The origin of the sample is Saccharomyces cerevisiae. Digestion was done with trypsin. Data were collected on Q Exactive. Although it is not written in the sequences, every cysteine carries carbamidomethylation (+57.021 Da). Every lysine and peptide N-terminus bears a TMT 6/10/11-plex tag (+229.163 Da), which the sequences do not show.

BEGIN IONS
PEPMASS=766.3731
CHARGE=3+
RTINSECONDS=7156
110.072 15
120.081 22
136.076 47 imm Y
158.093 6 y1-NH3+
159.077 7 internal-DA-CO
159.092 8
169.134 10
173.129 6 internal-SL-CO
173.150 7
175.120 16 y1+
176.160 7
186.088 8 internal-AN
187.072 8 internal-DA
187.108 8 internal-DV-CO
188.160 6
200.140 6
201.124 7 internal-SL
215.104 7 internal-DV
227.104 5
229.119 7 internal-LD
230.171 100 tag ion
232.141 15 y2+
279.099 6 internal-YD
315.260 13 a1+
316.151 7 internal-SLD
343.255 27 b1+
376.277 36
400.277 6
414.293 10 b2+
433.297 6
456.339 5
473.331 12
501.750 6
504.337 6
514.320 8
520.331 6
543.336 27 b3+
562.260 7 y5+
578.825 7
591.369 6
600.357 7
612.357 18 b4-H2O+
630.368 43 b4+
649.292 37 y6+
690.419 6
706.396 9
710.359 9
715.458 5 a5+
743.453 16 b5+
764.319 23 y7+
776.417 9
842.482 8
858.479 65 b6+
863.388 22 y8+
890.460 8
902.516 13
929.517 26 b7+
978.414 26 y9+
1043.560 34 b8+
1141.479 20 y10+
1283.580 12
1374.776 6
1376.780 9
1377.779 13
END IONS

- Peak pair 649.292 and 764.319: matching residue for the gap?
  Measured gap 115.027 versus residue mass 115.027: a match to aspartate (D).

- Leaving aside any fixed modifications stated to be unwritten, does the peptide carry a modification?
  No modifications to list.

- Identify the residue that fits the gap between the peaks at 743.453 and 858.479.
  The residue matching the gap of 115.026 is aspartate (D), residue mass 115.027.

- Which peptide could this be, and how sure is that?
  IAESLDANLYDVDSSNEGR
Conf.: very high